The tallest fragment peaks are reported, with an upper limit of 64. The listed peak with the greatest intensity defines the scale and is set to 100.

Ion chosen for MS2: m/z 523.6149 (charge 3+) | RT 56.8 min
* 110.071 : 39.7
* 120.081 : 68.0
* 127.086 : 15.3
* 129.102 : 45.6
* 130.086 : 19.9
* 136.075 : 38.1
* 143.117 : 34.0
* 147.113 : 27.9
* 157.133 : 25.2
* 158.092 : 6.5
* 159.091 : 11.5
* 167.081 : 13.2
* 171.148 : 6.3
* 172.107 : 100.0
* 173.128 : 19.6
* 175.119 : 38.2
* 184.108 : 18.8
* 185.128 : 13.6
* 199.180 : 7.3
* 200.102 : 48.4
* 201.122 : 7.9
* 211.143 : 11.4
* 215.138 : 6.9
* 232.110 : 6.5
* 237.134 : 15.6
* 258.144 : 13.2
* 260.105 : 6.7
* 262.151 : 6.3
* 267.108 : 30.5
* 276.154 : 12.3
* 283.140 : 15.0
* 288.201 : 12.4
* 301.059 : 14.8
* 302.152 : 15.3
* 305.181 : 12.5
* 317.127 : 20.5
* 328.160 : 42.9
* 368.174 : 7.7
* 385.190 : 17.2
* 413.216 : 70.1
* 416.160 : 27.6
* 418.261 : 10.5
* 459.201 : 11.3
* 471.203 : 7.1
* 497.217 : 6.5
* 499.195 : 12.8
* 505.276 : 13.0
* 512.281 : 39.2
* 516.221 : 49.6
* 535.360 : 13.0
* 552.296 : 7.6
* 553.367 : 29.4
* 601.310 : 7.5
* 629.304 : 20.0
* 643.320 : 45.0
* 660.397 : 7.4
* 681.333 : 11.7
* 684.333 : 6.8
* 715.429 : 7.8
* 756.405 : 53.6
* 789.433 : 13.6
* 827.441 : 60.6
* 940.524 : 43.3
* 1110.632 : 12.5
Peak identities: Imm-H = 110.071, y1-H2O = 129.102, y1-NH3 = 130.086, y1 = 147.113, int LA-CO = 157.133, a2 = 172.107, int LA = 185.128, b2 = 200.102, int QM-CO = 232.110, int VH = 237.134, y2-H2O = 258.144, int QM = 260.105, int HE = 267.108, y2 = 276.154, int MGI = 302.152, int QMG = 317.127, b3 = 328.160, int MVH = 368.174, y3 = 413.216, b4 = 459.201, int MVHE = 497.217, b5-NH3 = 499.195, y4 = 512.281, b5 = 516.221, a6 = 601.310, b6 = 629.304, y5 = 643.320, y6 = 756.405, y7 = 827.441, y8 = 940.524, y10 = 1110.632
First choice: (+57.02)-AAQMGILALMVHEK (prob. 75%); another sequence or form (prob. 25%)
Measured neutral mass: 1567.823 Da

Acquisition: Sample organism: Phaeodactylum tricornutum. Sample details: material: cells. Proteins were digested with trypsin. Acquired on Q Exactive Plus.